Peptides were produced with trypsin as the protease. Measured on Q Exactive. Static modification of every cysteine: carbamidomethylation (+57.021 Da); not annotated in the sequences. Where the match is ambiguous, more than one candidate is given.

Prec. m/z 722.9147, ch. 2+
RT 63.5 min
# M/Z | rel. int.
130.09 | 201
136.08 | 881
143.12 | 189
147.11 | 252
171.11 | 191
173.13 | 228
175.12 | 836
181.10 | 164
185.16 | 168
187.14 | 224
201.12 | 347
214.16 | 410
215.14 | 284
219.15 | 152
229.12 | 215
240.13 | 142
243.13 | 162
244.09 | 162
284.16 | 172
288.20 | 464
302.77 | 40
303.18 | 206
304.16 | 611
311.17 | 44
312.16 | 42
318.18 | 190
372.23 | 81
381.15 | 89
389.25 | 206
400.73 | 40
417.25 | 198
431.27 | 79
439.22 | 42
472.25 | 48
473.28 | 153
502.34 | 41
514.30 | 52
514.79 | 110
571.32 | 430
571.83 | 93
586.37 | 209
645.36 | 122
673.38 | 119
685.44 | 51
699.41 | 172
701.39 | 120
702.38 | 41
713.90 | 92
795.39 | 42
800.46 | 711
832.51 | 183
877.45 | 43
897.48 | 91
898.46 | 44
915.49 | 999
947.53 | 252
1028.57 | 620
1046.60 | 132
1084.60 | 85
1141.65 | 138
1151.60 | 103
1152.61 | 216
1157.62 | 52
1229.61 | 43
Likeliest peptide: VGFLLDTKGPEIR
Confidence: 99%
PTMs: none
Elemental formula: C66H109N17O19
Calculated mass: 1443.8086 Da
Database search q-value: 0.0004
Order not fixed by the main ion series: G2-F3
Fragment annotation: 175.12 -> y1, 201.12 -> int. LD-CO, 215.14 -> int. EI-CO, 229.12 -> int. LD, 243.13 -> int. EI, 288.20 -> y2, 304.16 -> b3, 318.18 -> int. GFL, 389.25 -> a4, 400.73 -> y7++, 417.25 -> b4, 431.27 -> int. GFLL, 514.30 -> y4, 514.79 -> b10++, 571.32 -> y5, 645.36 -> b6, 673.38 -> y12++, 699.41 -> y6, 713.90 -> prec-H2O++, 800.46 -> y7, 897.48 -> y8-H2O, 898.46 -> y8-NH3, 915.49 -> y8, 1028.57 -> b10, 1141.65 -> y10, 1157.62 -> b11